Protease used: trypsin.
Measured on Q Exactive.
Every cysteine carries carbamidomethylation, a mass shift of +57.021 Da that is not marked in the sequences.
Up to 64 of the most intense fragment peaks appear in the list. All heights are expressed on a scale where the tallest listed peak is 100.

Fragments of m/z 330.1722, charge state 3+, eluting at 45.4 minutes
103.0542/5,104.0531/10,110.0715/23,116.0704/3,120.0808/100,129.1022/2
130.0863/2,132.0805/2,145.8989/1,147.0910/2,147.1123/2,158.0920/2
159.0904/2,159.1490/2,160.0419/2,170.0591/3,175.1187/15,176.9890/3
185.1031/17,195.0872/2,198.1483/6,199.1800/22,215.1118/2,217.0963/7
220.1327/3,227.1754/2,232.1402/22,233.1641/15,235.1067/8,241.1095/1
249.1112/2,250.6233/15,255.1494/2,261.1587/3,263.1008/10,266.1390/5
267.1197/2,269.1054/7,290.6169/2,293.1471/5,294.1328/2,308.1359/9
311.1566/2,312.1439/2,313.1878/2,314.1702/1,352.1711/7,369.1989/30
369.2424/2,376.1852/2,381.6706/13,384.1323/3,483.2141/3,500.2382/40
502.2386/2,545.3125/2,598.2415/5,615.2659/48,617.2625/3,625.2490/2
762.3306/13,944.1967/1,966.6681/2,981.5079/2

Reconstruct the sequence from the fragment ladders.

The neutral mass of the precursor (m/z 330.1722, 3+) is 987.495 Da.

Series: y; read from: C-terminus; start: water plus a proton (19.018):
y1 175.1187: +156.1009 = R
y2 232.1402: +57.0215 = G
y3 369.1989: +137.0587 = H
y4 500.2382: +131.0393 = M
y5 615.2659: +115.0277 = D
y6 762.3306: +147.0647 = F
Subtract the last y ion from the whole peptide (MH+): 226.17 = tentatively L/I + L/I

These singly charged ions give only part of the sequence: <226.17>FDMHGR.

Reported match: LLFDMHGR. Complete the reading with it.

LL weighs 226.168, for the gap of 226.17.
The whole peptide comes to 987.496 Da, against 987.495 measured.

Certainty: 99%
Ion assignments: 175.1187 y1 +R, 232.1402 y2 +G, 369.1989 y3 +H, 185.1031 y3^2, 500.2382 y4 +M, 250.6233 y4^2, 615.2659 y5 +D, 308.1359 y5^2, 762.3306 y6 +F, 381.6706 y6^2, 227.1754 b2 +LL, 158.0920 y1-NH3, 215.1118 y2-NH3, 352.1711 y3-NH3, 483.2141 y4-NH3, 598.2415 y5-NH3, 199.1800 a2, 195.0872 int. HG, 233.1641 int. LF-CO, 235.1067 int. FD-CO, 241.1095 int. MH-CO, 261.1587 int. LF, 263.1008 int. FD, 269.1054 int. MH, 376.1852 int. LFD, 384.1323 int. DMH, 104.0531 imm. M, 110.0715 imm. H, 120.0808 imm. F